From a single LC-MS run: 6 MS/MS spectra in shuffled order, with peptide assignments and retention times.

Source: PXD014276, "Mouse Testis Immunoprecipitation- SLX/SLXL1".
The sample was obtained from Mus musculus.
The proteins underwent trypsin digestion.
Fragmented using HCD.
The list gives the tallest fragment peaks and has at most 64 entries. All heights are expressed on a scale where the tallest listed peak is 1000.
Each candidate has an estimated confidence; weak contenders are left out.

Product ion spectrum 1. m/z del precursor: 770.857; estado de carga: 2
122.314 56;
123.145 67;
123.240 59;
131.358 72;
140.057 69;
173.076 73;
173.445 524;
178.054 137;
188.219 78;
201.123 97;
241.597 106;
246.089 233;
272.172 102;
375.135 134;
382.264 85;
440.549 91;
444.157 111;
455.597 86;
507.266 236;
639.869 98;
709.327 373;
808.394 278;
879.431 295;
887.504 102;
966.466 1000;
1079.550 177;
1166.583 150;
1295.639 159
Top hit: MNESISAVSDNFAR
Probability: 99%
Alternatives: none
Marked peaks: y4 = 507.27; y6 = 709.33; y7 = 808.39; y8 = 879.43; y9 = 966.47; y10 = 1079.55; y11 = 1166.58; y12 = 1295.64; b2 = 246.09; b3 = 375.14; b4-H2O = 444.16; internal-SI = 201.12
Recorded at 90.8 min

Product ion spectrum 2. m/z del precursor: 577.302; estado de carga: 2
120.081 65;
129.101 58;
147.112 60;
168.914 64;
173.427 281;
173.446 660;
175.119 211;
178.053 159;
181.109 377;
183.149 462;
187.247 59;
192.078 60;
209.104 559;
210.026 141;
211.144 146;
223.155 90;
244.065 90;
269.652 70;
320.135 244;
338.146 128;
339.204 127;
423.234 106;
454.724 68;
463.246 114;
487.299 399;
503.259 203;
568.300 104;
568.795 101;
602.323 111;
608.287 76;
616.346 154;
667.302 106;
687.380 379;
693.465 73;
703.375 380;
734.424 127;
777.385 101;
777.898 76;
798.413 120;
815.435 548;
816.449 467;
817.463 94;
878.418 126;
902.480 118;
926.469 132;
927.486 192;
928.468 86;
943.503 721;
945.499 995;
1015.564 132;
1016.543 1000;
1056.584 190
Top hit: HAELTDLAQR
Probability: 99%
Alternatives: none
Marked peaks: y1 = 175.12; y4 = 487.30; y5 = 602.32; y6 = 703.38; y7 = 816.45; y8 = 945.50; y9 = 1016.54; b2 = 209.10; b3 = 338.15; b6 = 667.30; y8-H2O = 927.49; y8-NH3 = 928.47; b3-H2O = 320.14; a2 = 181.11; precursor-H2O^2 = 568.30; precursor-NH3^2 = 568.80
Recorded at 53.8 min

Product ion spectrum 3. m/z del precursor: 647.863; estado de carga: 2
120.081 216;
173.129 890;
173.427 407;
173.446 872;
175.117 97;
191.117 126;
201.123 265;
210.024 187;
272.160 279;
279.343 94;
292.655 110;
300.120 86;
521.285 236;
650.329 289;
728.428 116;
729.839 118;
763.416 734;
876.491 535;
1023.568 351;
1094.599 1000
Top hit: TVAFLLEQAFR
Probability: 99%
Alternatives: none
Marked peaks: y1 = 175.12; y4 = 521.29; y5 = 650.33; y6 = 763.42; y7 = 876.49; y8 = 1023.57; y9 = 1094.60; b2 = 201.12; b3 = 272.16; a2 = 173.13; Imm-F = 120.08
Recorded at 135.3 min

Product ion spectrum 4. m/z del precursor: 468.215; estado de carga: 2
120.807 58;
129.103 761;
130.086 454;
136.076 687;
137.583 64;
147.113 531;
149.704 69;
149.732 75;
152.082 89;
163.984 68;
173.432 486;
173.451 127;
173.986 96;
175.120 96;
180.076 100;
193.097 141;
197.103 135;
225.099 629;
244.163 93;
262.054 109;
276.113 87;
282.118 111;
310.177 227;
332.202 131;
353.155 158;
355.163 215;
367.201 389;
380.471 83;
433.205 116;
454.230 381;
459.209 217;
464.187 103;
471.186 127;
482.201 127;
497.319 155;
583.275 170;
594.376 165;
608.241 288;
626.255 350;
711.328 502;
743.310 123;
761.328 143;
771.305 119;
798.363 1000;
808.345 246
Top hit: HSGAESGYK
Probability: 99%
Alternatives: none
Marked peaks: y1 = 147.11; y2 = 310.18; y3 = 367.20; y4 = 454.23; y5 = 583.28; y7 = 711.33; y8 = 798.36; b2 = 225.10; b3 = 282.12; b4 = 353.16; b5 = 482.20; b7 = 626.26; y1-H2O = 129.10; y1-NH3 = 130.09; b5-H2O = 464.19; b6-H2O^2 = 276.11; b7-H2O = 608.24; b8-H2O = 771.31; a2 = 197.10; precursor-H2O^2 = 459.21; Imm-Y = 136.08
Recorded at 19.4 min

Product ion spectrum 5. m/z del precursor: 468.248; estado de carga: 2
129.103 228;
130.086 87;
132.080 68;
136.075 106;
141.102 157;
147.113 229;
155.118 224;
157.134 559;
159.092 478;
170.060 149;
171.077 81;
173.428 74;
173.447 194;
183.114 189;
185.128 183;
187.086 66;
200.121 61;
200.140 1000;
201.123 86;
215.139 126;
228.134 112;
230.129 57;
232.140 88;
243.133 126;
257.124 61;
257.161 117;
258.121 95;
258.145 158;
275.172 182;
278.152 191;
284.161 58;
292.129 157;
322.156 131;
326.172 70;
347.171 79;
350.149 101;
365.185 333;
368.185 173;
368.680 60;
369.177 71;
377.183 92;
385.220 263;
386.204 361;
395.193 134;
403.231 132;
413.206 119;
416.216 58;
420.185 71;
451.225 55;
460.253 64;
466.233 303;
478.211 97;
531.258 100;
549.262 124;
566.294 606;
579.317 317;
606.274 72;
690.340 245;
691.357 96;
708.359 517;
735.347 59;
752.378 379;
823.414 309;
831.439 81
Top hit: NIELTSMK
Probability: 99%
Alternatives: none
Marked peaks: y1 = 147.11; y2 = 278.15; y3 = 365.19; y4 = 466.23; y5 = 579.32; y6 = 708.36; b2 = 228.13; y1-H2O = 129.10; y1-NH3 = 130.09; y3-H2O = 347.17; a2 = 200.14
Recorded at 66.5 min

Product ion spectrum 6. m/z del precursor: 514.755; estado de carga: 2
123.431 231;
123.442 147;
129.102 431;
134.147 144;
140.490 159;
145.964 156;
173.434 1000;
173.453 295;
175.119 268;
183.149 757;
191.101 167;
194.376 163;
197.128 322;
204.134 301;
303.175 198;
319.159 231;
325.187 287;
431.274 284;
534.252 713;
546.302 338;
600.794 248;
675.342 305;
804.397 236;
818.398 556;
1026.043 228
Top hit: [Gln->pyro-Glu]-QLEEDKQR
Probability: 99%
Alternatives: none
Marked peaks: y1 = 175.12; y2 = 303.18; y3 = 431.27; y4 = 546.30; y5 = 675.34; y6 = 804.40; a2 = 197.13
Recorded at 39.2 min